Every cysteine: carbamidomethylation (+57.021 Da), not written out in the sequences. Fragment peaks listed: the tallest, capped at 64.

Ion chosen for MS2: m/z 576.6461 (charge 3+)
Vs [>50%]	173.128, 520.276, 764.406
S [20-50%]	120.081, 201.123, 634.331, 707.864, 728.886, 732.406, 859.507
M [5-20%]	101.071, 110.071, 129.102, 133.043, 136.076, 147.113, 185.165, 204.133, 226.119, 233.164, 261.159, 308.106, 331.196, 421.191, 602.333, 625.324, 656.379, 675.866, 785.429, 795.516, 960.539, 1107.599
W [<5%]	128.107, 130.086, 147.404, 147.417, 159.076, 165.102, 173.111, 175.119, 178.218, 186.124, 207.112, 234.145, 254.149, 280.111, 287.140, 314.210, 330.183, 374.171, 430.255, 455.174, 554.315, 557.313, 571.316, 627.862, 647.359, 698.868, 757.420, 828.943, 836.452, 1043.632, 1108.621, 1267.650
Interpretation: VITFCFTPKLM(ox)AVGK (moderate); alternatively VTIFCFTPKLM(ox)AVGK (very low)
Two adjacent residues could be the other way round.
Observed mass: 1726.916 Da
Annotation for the first candidate: 147.11 = y1 +K; 204.13 = y2 +G; 859.51 = y8; 430.26 = y8^2; 960.54 = y9 +T; 554.32 = y10^2 +F; 1267.65 = y11 +C; 634.33 = y11^2; 707.86 = y12^2 +F; 314.21 = b3 +VIT; 129.10 = y1-18; 130.09 = y1-17; 186.12 = y2-18; 795.52 = y8-64; 1043.63 = y10-64; 602.33 = y11-64^2; 625.32 = y11-18^2; 675.87 = y12-64^2; 698.87 = y12-18^2; 185.17 = a2; 455.17 = int FCF; 557.31 = int PKLM(ox)A; 656.38 = int PKLM(ox)AV; 120.08 = immonium F; 133.04 = immonium C(cam)

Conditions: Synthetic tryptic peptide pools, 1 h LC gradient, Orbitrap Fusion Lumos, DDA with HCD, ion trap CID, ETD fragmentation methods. Recorded for this sample: run type: standard; material: synthetic tryptic peptide pool. Fragmentation method: HCD. These are synthetic peptides, not a digest.